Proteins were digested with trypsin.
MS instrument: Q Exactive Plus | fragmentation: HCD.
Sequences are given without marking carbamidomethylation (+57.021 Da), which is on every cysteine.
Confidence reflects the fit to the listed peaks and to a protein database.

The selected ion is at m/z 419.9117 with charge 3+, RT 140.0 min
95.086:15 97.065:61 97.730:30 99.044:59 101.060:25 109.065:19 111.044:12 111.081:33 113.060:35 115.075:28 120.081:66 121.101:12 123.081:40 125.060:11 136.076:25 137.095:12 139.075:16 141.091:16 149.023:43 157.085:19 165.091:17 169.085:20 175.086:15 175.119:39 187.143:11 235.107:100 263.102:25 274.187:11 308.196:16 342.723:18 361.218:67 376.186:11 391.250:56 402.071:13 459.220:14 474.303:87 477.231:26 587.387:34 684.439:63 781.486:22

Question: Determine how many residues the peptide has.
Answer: Residue count: 11.

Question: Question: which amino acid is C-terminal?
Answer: The residue is arginine (R).

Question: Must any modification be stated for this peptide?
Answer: None.

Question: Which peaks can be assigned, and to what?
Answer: 175.12 (y1 +R); 274.19 (y2 +V); 361.22 (y3 +S); 474.30 (y4 +L); 587.39 (y5 +L); 684.44 (y6 +P); 342.72 (y6 2+); 781.49 (y7 +P); 391.25 (y7 2+); 263.10 (b2 +DF); 376.19 (b3 +L); 477.23 (b4 +T); 459.22 (b4-H2O); 235.11 (a2); 308.20 (int(PPL)); 120.08 (imm(F))

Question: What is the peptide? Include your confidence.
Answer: DFLTPPLLSVR
Assignment confidence: very strong, 99%

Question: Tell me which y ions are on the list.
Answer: y1, y2, y3, y4, y5, y6 and y7.